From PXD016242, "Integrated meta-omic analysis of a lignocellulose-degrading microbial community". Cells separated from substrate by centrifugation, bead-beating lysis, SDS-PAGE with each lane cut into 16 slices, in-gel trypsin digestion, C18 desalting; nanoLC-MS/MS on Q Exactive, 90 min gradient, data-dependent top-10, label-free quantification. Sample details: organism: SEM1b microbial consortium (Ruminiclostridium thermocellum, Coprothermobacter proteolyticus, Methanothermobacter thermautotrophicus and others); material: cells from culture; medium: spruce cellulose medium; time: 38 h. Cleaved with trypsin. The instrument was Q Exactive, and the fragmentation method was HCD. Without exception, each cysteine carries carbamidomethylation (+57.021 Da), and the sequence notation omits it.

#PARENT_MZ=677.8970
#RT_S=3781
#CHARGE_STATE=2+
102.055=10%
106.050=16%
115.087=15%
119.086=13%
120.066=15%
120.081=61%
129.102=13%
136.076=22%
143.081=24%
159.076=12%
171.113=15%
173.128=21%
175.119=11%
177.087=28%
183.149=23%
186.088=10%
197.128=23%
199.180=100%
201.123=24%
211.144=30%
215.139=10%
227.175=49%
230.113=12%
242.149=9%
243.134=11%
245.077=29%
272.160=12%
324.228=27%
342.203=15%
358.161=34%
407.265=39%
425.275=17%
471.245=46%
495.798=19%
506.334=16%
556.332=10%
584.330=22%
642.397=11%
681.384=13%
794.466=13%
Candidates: {"LIDEIPIITVAAS": 0.99}
Mods: none | Chemical formula: C62H107N13O20 | Precursor mass error: +2.9 ppm | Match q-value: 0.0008 | From protein: 3-phosphoshikimate 1-carboxyvinyltransferase (aroA, A3DGD9) | Species: Acetivibrio thermocellus | Observed mass: 1353.779 Da | Specificity: one end was not made by the enzyme
Fragment annotation: a2 (199.180), b2 (227.175), b4 (471.245), IDE internal (358.161), y2 (177.087), IPI internal (324.228), b5 (584.330), PIIT internal (425.275), y1 (106.050), b3 (342.203), b7 (794.466), b6 (681.384), TVA internal (272.160), y3-H2O (230.113), y2-H2O (159.076), Imm-E (102.055), a5 (556.332), VAA internal (242.149)